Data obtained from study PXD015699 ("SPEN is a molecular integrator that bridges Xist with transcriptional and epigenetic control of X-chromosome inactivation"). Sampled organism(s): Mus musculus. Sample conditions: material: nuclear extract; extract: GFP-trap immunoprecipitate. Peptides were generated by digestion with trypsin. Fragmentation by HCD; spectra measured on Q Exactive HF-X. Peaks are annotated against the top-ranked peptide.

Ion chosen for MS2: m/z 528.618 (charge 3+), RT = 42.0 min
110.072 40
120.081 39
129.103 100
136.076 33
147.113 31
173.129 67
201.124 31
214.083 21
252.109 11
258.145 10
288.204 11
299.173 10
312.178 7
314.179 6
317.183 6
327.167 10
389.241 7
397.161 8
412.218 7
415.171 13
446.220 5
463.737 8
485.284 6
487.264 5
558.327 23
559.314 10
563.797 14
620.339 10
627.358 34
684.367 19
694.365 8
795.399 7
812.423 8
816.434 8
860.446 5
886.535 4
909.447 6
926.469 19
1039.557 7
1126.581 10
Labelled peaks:
imm(H): 110.072
y1-H2O: 129.103
y1: 147.113
b3-H2O: 214.083
y2-H2O: 258.145
y5 2+: 314.179
b4-H2O: 327.167
y3: 389.241
y8 2+: 463.737
y10 2+: 563.797
y11 2+: 620.339
y5: 627.358
y6: 684.367
y7-NH3: 795.399
y7: 812.423
y8-NH3: 909.447
y8: 926.469
y9: 1039.557
y10: 1126.581
Possible peptides:
#1 GSSIISLNQGTHIEK	99%
Chemical formula: C67H114N20O24
Monoisotopic mass: 1582.8315 Da
Share of listed intensity explained: 54%
Bonds covered: 9 of 14
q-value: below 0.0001
Precursor neutral mass: 1582.832 Da
Order not shown by the fragments: G1-I4, T11-H12, I13-E14